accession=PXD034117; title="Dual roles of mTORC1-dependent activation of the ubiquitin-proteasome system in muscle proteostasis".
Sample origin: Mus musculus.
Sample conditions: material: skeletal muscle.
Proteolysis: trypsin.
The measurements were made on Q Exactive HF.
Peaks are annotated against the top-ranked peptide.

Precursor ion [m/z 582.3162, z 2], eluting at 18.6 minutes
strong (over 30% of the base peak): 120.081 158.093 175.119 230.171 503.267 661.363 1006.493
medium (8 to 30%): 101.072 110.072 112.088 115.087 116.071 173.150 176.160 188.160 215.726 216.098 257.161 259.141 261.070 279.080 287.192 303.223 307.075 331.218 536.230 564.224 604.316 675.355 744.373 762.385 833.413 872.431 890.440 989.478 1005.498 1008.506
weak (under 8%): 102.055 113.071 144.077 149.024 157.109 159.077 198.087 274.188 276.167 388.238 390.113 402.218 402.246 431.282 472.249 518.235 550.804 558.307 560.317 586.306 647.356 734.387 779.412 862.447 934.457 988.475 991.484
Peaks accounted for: 175.119 [y_1 +R], 274.188 [y_2 +V], 402.246 [y_3 +Q], 560.317 [y_5 +AS], 661.363 [y_6 +T], 833.413 [y_8 +GD], 331.218 [b_1 +[+229.1629]-T], 388.238 [b_2 +G], 503.267 [b_3 +D], 604.316 [b_4 +T], 675.355 [b_5 +A], 762.385 [b_6 +S], 890.440 [b_7 +Q], 157.109 [y_1-H2O], 158.093 [y_1-NH3], 257.161 [y_2-NH3], 472.249 [y_4-NH3], 586.306 [b_4-H2O], 744.373 [b_6-H2O], 872.431 [b_7-H2O], 303.223 [a_1], 647.356 [a_5], 734.387 [a_6], 862.447 [a_7], 159.077 [internal AS], 198.087 [internal SQ-H2O], 216.098 [internal SQ], 101.072 [imm. Q], 112.088 [imm. R-NH3], 230.171 [whole tag]
Match: [+229.1629]-TGDTASQVR
Match probability: 99%
Also possible: none in contention
Calculated mass: 1162.6145 Da
Share of listed intensity explained: 61%
Peptide ends: one end was not made by the enzyme
Stretches of unproven order: none